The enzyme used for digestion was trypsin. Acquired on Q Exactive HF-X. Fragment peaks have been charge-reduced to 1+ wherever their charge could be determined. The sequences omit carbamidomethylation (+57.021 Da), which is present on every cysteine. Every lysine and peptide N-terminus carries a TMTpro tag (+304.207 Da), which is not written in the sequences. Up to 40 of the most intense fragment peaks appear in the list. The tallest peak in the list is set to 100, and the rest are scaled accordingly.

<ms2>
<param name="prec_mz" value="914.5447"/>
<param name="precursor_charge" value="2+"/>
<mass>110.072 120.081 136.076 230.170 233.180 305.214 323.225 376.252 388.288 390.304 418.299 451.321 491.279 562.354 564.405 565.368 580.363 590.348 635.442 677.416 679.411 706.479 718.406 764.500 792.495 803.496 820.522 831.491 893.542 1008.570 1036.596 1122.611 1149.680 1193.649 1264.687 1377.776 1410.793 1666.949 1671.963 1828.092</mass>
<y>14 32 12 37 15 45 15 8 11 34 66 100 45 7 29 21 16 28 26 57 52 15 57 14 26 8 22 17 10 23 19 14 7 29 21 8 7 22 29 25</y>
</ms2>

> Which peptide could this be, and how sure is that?
IFNITDNAAIK
Estimated confidence: 99%

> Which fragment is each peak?
120.081 -> F immonium; 305.214 -> whole tag; 390.304 -> a1; 418.299 -> b1; 451.321 -> y1; 564.405 -> y2; 565.368 -> b2; 635.442 -> y3; 679.411 -> b3; 706.479 -> y4; 764.500 -> a4; 792.495 -> b4; 803.496 -> y5-NH3; 820.522 -> y5; 893.542 -> b5; 1008.570 -> b6; 1036.596 -> y7; 1122.611 -> b7; 1149.680 -> y8; 1193.649 -> b8; 1264.687 -> b9; 1377.776 -> b10; 1410.793 -> y10; 1828.092 -> parent